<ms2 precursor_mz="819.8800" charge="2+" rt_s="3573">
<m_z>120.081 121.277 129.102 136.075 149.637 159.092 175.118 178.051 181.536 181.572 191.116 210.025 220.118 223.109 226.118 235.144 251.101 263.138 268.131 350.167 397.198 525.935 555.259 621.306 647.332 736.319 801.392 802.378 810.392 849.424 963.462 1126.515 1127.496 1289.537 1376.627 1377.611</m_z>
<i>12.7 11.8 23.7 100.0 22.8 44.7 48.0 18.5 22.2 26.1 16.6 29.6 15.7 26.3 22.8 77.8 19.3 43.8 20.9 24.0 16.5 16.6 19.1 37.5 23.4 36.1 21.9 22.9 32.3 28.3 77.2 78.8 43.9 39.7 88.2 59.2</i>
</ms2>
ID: VYSYYNLDETCIR
Confidence: confident
Modified residues: none
Molecular formula: C73H107N17O24S
Theoretical neutral mass: 1637.7396 Da
Mass error: +3.6 ppm
Explained intensity: 53%
Backbone bonds with an ion: 8 of 12
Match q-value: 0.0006
Species: Bos taurus
Observed mass: 1637.745 Da
Fragment annotation: 136.08 (Y immonium); 175.12 (y1); 235.14 (a2); 251.10 (internal-YS); 263.14 (b2); 350.17 (b3); 555.26 (y9-NH3++); 621.31 (y5); 736.32 (y6); 849.42 (y7); 963.46 (y8); 1126.52 (y9); 1376.63 (y11)

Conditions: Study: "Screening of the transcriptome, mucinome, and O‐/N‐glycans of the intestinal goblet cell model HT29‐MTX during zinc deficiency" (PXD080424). The sample derives from Homo sapiens. Protein cleavage by trypsin. Fragmentation: HCD; instrument: Orbitrap Eclipse.